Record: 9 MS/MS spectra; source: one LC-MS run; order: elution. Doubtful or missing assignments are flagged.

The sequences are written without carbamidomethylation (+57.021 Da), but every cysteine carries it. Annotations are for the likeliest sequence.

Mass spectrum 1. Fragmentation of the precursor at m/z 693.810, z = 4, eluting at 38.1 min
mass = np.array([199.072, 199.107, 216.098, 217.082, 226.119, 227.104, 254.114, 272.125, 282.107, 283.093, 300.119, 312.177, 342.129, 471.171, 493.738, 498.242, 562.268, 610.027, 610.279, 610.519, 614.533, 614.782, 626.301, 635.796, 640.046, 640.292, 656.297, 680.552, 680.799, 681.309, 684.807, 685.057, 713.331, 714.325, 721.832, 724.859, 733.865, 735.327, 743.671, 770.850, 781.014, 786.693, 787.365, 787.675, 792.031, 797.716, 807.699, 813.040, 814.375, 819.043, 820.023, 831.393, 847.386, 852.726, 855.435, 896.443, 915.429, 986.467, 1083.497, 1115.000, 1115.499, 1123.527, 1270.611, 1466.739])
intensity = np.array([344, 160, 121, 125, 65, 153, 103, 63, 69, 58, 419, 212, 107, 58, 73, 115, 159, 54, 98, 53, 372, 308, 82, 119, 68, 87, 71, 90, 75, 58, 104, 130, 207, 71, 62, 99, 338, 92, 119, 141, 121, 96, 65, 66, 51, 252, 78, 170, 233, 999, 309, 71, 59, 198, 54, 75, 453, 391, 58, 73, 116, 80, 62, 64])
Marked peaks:
312.177  y2
498.242  y4
626.301  y5
713.331  y6
814.375  y7
915.429  y8
986.467  y9
493.738  y9++
1123.527  y10
562.268  y10++
1270.611  y11
635.796  y11++
1466.739  y13
733.865  y13++
855.435  y15++
1115.499  y19++
216.098  b2
724.859  y13-H2O++
1083.497  y19-CH4SO++
199.072  b2-NH3
300.119  b3-NH3
342.129  int PED
471.171  int PEDE
Top hit: NTTPEDEEM[Oxidation]N[Deamidated]KPVFHATTSQGEHR
Confidence in the match: 0.60
Could also be: N[Deamidated]TTPEDEEM[Oxidation]NKPVFHATTSQGEHR, 0.35
The site of the modification is ambiguous.
Protein: Vitellogenin (RvY_01073-1, A0A1D1UL42); Taxon: Ramazzottius varieornatus

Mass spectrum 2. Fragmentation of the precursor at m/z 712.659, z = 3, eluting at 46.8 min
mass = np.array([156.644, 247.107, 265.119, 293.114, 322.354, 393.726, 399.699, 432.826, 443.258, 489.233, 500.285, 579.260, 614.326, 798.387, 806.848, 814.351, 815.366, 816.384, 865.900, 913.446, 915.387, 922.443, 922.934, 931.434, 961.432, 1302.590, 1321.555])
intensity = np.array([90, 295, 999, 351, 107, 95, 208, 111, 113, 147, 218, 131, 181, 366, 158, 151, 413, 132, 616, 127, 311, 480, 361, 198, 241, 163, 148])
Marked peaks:
443.258  y4
500.285  y5
614.326  y6
816.384  y7
931.434  y8
579.260  y10++
815.366  y14++
865.900  y15++
922.443  y16++
293.114  b2
806.848  y14-NH3++
489.233  b4-H2O
961.432  b8-H2O
265.119  a2
Top hit: EYLTSDRNPEDW[Oxidation]NGPQAK
Confidence in the match: 0.85
Protein: glutathione transferase (RvY_16447-1, A0A1D1VZB8); Taxon: Ramazzottius varieornatus

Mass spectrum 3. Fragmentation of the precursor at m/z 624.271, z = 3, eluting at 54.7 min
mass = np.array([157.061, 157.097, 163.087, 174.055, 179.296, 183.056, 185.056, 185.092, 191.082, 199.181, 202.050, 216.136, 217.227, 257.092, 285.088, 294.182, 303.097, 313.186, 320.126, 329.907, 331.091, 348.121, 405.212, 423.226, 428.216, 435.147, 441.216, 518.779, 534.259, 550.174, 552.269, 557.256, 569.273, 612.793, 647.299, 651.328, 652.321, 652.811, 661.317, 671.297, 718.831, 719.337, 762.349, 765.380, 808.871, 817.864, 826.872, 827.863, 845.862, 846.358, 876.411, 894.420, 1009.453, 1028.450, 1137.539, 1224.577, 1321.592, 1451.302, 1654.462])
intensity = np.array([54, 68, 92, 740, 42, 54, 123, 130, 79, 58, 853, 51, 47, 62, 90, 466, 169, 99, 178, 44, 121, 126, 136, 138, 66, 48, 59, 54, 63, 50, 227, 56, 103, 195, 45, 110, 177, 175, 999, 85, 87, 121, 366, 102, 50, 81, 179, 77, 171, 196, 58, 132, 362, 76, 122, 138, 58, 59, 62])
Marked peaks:
294.182  y2
423.226  y3
552.269  y4
651.328  y5
765.380  y6
894.420  y7
1009.453  y8
1137.539  y9
569.273  y9++
1224.577  y10
612.793  y10++
661.317  y11++
718.831  y12++
762.349  y13++
826.872  y14++
348.121  b2
435.147  b3
550.174  b4
405.212  y3-H2O
534.259  y4-H2O
876.411  y7-H2O
652.321  y11-H2O++
652.811  y11-NH3++
817.864  y14-H2O++
191.082  a1
320.126  a2
157.097  int PS-CO
185.092  int PS
216.136  int SK
313.186  int PSK
428.216  int DPSK
557.256  int PSKDE
671.297  int PSKDEN
719.337  y12++ 13C
Top hit: W[Dioxidation]ESDPSKDENVEEFK
Confidence in the match: 0.90
Protein: Secretory-abundant heat soluble protein 2 (SAHS2, J7MAN2); Taxon: Ramazzottius varieornatus

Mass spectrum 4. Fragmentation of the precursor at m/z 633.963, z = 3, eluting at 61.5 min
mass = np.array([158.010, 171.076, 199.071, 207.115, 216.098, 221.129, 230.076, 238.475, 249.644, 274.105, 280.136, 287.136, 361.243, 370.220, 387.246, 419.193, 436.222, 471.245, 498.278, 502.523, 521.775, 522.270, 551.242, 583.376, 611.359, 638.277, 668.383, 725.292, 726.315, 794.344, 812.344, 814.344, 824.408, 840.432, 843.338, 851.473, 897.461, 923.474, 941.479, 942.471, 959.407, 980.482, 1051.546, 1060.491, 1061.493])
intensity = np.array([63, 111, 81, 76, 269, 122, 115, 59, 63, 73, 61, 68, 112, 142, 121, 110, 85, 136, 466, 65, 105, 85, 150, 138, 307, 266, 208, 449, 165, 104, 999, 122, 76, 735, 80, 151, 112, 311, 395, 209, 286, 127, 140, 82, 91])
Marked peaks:
436.222  y3
551.242  y4
638.277  y5
812.344  y7
959.407  y8
370.220  b3
498.278  b4
249.644  b4++
611.359  b5
668.383  b6
840.432  b8
941.479  b9
471.245  b9++
419.193  y3-NH3
923.474  b9-H2O
230.076  int GGD
274.105  int GDT
Top hit: RNVQLGGDTFSSSDW[Dioxidation]AK
Confidence in the match: 0.90
Protein: Metalloendopeptidase (RvY_04440-1, A0A1D1UYF1); Taxon: Ramazzottius varieornatus

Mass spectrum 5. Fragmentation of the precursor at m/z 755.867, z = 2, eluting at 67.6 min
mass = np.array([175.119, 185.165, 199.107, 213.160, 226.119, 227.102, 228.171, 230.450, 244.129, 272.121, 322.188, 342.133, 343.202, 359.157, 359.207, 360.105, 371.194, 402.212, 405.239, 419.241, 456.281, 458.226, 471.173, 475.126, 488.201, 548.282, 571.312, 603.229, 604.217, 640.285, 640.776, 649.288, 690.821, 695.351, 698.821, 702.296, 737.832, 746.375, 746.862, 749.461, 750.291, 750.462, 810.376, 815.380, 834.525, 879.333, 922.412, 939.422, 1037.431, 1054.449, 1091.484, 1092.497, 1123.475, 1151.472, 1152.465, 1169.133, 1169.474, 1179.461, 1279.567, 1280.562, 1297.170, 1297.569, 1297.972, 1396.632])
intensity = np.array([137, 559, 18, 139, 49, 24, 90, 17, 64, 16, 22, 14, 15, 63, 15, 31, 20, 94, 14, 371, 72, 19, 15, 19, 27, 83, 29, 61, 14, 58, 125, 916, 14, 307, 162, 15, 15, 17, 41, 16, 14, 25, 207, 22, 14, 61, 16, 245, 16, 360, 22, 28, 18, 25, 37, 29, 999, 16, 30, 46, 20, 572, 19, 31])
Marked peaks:
175.119  y1
322.188  y2
419.241  y3
548.282  y4
695.351  y5
810.376  y6
939.422  y7
1054.449  y8
1169.474  y9
1297.569  y10
649.288  y10++
1396.632  y11
698.821  y11++
213.160  b2
456.281  b4
571.312  b5
815.380  b7
1091.484  b9
402.212  y3-NH3
1037.431  y8-NH3
1151.472  y9-H2O
1279.567  y10-H2O
640.285  y10-H2O++
640.776  y10-NH3++
185.165  a2
199.107  int EP-CO
227.102  int EP
228.171  int VK
244.129  int KD
359.157  int KDD
360.105  int DDE
458.226  int VKDD
488.201  int KDDE
1092.497  b9 13C
1280.562  y10-H2O 13C
Top hit: LVKDDEDFEPFR picked at isotope +1
Confidence in the match: 0.99
Protein: Vitellogenin domain-containing protein (RvY_01091-1, A0A1D1UL60); Taxon: Ramazzottius varieornatus

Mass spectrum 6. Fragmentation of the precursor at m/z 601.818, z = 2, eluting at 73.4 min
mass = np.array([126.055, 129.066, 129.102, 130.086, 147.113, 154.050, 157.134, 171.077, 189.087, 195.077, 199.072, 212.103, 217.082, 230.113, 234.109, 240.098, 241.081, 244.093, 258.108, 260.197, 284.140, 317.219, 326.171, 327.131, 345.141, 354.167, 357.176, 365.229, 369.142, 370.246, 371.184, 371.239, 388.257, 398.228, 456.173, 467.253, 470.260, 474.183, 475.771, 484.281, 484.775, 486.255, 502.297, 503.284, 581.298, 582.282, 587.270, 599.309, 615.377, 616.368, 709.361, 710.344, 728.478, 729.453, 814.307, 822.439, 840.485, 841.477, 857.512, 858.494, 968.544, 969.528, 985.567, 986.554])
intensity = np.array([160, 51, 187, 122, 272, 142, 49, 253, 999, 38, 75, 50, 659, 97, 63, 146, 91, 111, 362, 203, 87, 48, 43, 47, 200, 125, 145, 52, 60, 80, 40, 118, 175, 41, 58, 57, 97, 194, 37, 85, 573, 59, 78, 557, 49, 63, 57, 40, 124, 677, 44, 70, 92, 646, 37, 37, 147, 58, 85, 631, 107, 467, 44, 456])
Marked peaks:
147.113  y1
260.197  y2
388.257  y3
503.284  y4
616.368  y5
729.453  y6
365.229  y6++
858.494  y7
986.554  y8
217.082  b2
345.141  b3
474.183  b4
587.270  b5
129.102  y1-H2O
130.086  y1-NH3
370.246  y3-H2O
486.255  y4-NH3
840.485  y7-H2O
968.544  y8-H2O
969.528  y8-NH3
484.775  y8-H2O++
199.072  b2-H2O
327.131  b3-H2O
456.173  b4-H2O
189.087  a2
230.113  int EQ-CO
240.098  int EQ-H2O
244.093  int N[Deamidated]Q
258.108  int EQ
357.176  int LN[Deamidated]Q
470.260  int LLN[Deamidated]Q
Top hit: SEQELLN[Deamidated]QLK
Confidence in the match: 0.99
Protein: Vitellogenin (RvY_01073-1, A0A1D1UL42); Taxon: Ramazzottius varieornatus

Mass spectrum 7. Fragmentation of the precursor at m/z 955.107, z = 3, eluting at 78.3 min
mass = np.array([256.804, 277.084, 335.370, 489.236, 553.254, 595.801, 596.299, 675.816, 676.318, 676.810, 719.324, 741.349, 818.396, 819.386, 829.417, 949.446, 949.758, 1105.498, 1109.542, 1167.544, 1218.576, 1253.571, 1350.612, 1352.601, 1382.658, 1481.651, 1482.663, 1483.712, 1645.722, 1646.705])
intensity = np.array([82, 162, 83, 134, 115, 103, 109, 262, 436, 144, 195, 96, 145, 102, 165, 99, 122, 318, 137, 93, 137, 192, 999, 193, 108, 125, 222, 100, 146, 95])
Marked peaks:
719.324  y6
818.396  y7
1253.571  y11
1350.612  y12
675.816  y12++
1481.651  y13
829.417  b8
1105.498  b10
553.254  b10++
1218.576  b11
277.084  int M[Oxidation]E
489.236  int VM[Oxidation]EI
676.318  y12++ 13C
1482.663  y13 13C
Top hit: KTPSNMAVM[Oxidation]EIYMPSGYQVDEEQAK picked at isotope +1
Confidence in the match: 0.85
Protein: TEP1-F (RvY_13322, A0A1D1VMF5); Taxon: Ramazzottius varieornatus

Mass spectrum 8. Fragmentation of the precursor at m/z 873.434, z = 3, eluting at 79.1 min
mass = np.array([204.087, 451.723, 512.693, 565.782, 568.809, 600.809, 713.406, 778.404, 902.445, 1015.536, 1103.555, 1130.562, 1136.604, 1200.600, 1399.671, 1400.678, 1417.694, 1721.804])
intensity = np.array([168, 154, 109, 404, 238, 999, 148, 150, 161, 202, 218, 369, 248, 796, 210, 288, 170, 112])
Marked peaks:
1103.555  y9
1200.600  y10
600.809  y10++
902.445  b9
451.723  b9++
1015.536  b10
1130.562  b11
565.782  b11++
1417.694  b13
1136.604  y10-CH4SO
568.809  y10-CH4SO++
1399.671  b13-H2O
1400.678  b13-H2O 13C
Top hit: AVVHHTAEGIDWTPPQTPSM[Oxidation]WIK picked at isotope +1
Confidence in the match: 0.45
Could also be: AVVHHTAEGIDWTPPQTPSMW[Oxidation]IK picked at isotope +1, 0.10
The site of the modification is ambiguous.

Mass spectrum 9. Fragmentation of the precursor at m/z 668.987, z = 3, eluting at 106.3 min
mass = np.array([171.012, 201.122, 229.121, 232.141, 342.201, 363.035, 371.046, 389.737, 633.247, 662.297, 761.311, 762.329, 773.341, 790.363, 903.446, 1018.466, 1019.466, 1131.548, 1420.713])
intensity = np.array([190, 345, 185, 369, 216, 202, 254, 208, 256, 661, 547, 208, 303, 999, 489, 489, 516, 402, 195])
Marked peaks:
232.141  y2
662.297  y5
790.363  y6
903.446  y7
1018.466  y8
1131.548  y9
761.311  b7
773.341  y6-NH3
342.201  int LLD
1019.466  y8 13C
Top hit: QDM[Oxidation]VDGVLLDIQNNW[Oxidation]GR
Confidence in the match: 0.40

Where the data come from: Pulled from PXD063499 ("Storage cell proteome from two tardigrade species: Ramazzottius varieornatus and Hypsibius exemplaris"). The study's record names Ramazzottius varieornatus and Hypsibius exemplaris. Storage cells from 100 starved adults per replicate isolated in HBSS, filtered (35 µm), processed with iST kit (lysis, trypsin digestion); nanoLC C18 120 min gradient, Orbitrap Exploris 480 with FAIMS (CV -45/-60), DDA HCD. Experimental condition: material: storage cells; treatment: starved 48 h. Proteins were subjected to digestion with trypsin. Mass spectrometer Orbitrap Exploris 480, fragmentation HCD.